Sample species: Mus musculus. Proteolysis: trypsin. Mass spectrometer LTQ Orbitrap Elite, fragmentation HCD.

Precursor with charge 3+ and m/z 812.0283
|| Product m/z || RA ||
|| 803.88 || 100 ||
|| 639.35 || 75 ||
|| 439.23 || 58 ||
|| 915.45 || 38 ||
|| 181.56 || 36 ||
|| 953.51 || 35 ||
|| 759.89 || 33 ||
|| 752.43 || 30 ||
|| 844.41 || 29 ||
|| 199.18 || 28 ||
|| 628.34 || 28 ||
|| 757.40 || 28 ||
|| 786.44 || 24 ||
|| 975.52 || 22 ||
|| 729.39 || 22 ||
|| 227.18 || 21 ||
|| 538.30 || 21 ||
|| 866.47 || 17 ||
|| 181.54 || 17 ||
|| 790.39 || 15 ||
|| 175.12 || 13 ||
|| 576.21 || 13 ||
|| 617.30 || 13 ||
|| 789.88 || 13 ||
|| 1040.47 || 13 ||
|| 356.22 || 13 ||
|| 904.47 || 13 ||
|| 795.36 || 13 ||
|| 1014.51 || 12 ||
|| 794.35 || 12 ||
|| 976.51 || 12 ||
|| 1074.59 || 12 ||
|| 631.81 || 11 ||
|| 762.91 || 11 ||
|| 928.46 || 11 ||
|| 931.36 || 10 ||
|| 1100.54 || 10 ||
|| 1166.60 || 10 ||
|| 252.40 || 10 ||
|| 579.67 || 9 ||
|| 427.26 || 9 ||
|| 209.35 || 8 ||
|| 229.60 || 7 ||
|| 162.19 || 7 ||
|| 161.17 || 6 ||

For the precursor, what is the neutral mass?
2433.063 Da, i.e. (m/z − 1.00728) × 3.

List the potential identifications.
LIEAEDNM[+15.9949]NC[+57.0215]QM[+15.9949]SNITVTYR
Reliability: 0.99

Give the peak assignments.
y5	639.35
y3	439.23
y8	953.51
y6	752.43
a2	199.18
b2	227.18
y4	538.30
y7	866.47
y1	175.12
b3	356.22
y9	1100.54
Probably co-isolated: QSFTM[+15.9949]VADTPENLR, 2+, precursor 812.89. Ions: y5 628.34, y6 729.39, y7 844.41, y8 915.45